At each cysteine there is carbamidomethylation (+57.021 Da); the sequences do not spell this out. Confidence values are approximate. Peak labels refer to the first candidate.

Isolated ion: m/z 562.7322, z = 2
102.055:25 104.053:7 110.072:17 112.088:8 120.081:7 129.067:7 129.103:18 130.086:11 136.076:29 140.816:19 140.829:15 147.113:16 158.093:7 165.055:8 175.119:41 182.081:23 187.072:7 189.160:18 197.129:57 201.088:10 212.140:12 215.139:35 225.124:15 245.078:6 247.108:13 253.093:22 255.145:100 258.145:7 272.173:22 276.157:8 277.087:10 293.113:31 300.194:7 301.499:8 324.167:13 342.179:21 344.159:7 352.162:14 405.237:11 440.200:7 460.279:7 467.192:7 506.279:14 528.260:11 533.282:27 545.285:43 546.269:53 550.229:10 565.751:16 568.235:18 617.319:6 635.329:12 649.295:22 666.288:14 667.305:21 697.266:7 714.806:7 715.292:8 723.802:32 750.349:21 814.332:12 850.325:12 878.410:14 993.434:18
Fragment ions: imm. E (102.055) | imm. M (104.053) | imm. H (110.072) | imm. Y (136.076) | y1 (182.081) | b2 (253.093) | y2-18 (293.113) | a3 (324.167) | b3 (352.162) | b4 (467.192) | b5-18 (550.229) | b5 (568.235) | b6-18 (649.295) | b6 (667.305)
Proposed peptide: DHVDTVM[+15.9949]EY
Estimated probability: 99%
PTMs: oxidation on M7 | Formula: C47H69N11O19S | Theoretical neutral mass: 1123.4492 Da | Precursor error: +0.6 ppm | Bond coverage: 6 of 8 | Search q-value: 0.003 | Observed mass: 1123.450 Da

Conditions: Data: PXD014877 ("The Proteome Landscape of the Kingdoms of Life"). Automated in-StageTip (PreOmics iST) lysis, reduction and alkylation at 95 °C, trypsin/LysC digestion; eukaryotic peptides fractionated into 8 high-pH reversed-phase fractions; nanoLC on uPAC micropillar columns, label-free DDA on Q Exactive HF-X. Sample conditions: organism: Gallus gallus; fraction: high-pH fraction 7. The enzyme used for digestion was trypsin. The peptide ions were fragmented by HCD.